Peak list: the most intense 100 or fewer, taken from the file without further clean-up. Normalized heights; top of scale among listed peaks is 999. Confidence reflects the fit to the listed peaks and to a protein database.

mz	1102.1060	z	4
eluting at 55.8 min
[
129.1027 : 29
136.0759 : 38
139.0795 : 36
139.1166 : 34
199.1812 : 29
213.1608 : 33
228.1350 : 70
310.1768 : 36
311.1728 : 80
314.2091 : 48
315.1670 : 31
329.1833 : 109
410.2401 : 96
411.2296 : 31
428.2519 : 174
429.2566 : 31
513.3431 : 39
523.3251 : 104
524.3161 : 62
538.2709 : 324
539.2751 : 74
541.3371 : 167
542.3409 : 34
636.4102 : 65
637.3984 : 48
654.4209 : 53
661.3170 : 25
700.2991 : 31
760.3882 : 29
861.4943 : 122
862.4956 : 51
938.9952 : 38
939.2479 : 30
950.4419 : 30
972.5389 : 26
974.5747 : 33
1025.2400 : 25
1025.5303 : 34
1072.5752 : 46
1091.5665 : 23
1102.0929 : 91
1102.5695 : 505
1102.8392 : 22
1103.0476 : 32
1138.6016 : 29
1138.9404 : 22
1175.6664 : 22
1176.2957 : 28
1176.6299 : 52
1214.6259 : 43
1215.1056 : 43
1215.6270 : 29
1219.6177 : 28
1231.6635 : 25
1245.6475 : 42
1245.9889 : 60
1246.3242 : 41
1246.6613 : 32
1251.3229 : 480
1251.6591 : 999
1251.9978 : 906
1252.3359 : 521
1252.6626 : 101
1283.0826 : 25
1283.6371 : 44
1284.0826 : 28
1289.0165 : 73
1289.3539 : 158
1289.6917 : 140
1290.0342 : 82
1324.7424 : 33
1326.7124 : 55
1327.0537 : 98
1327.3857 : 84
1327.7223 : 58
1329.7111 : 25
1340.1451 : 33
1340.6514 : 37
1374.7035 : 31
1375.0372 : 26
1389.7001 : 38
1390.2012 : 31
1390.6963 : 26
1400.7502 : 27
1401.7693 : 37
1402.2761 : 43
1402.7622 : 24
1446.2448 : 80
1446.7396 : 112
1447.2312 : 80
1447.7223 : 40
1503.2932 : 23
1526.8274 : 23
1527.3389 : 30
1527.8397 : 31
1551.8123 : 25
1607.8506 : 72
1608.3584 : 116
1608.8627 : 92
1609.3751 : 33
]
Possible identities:
1. INTVLIPEINMDHIVEIAKTFEKDAFVHNVIPLIPMYK (confident)
PTMs: none
Calculated mass: 4404.3630 Da
Mass error: +7.2 ppm
Share of listed intensity explained: 69%
Bond coverage: 13 of 37
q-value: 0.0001
Source protein: FeMo cofactor biosynthesis protein NifB (MMP0658, Q6LZH0)
Residues: 197-234
Species: Methanococcus maripaludis
Peak assignments: y32+++ isotope at 1251.66; y32+++ 2nd isotope at 1252.00; y32+++ 3rd isotope at 1252.34; y32+++ at 1251.32; y4 at 538.27; b4 at 428.25; b5 at 541.34; y33+++ isotope at 1289.35; y33+++ 2nd isotope at 1289.69; y7 at 861.49; b3 at 329.18; b5-H2O at 523.33; y34+++ isotope at 1327.05; b4-H2O at 410.24; y34+++ 2nd isotope at 1327.39; y33+++ 3rd isotope at 1290.03; b3-H2O at 311.17; y4 isotope at 539.28; y33+++ at 1289.02; b2 at 228.14; b6-H2O at 636.41; b5-NH3 at 524.32; y34+++ 3rd isotope at 1327.72; y34+++ at 1326.71; b6 at 654.42; y7 isotope at 862.50; b6-NH3 at 637.40; int(TVL) at 314.21; y24++ isotope at 1402.28; a5 at 513.34; Imm-Y at 136.08; y24++ at 1401.77; y2 at 310.18; b5 isotope at 542.34; y11 at 1324.74; int(VL) at 213.16; y8 at 974.57; b4-NH3 at 411.23; int(NTV) at 315.17; y26++ 2nd isotope at 1527.84; b4 isotope at 429.26; int(PEINMD) at 700.30; y26++ isotope at 1527.34; y1-H2O at 129.10; y25+++ at 972.54; y26++ at 1526.83

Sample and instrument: The study covers Nitratidesulfovibrio vulgaris str. Hildenborough and Methanococcus maripaludis S2. The digesting enzyme was trypsin. These are HCD spectra acquired on Orbitrap Exploris 480.